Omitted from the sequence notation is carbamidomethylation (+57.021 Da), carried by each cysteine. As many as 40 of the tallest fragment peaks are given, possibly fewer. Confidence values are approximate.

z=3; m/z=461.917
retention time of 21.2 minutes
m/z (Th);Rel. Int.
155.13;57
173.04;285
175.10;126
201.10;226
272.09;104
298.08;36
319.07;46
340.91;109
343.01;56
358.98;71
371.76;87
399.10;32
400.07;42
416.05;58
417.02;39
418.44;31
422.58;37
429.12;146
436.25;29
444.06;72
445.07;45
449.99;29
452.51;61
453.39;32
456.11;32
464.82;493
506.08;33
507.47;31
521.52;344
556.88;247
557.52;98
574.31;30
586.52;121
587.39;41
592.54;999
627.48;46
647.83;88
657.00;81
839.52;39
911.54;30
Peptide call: AEAALGERPSGAVR
Match confidence: confident
Modified residues: none
Share of listed intensity explained: 72%
Backbone bonds with an ion: 8 of 13
Residues whose order the peaks leave open: E7-R8, P9-V13
Annotation:
592.54 → y12++
464.82 → y9++
521.52 → y10++
173.04 → a2+
556.88 → y11++
201.10 → b2+
175.10 → y1+
586.52 → y6+
272.09 → b3+
647.83 → y13-H2O++
371.76 → y7++ or y11+++
657.00 → y13++
343.01 → b4+
587.39 → y6+ isotope
436.25 → y8++

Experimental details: The biological source of the sample is Methylorubrum extorquens PA1. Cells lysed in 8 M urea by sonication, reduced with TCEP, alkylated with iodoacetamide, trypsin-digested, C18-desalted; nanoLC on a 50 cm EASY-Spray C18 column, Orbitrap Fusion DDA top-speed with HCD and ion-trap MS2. Proteins were proteolysed with trypsin. Spectra from Orbitrap Fusion, fragmentation method HCD. Fragment tolerance: 0.5 m/z.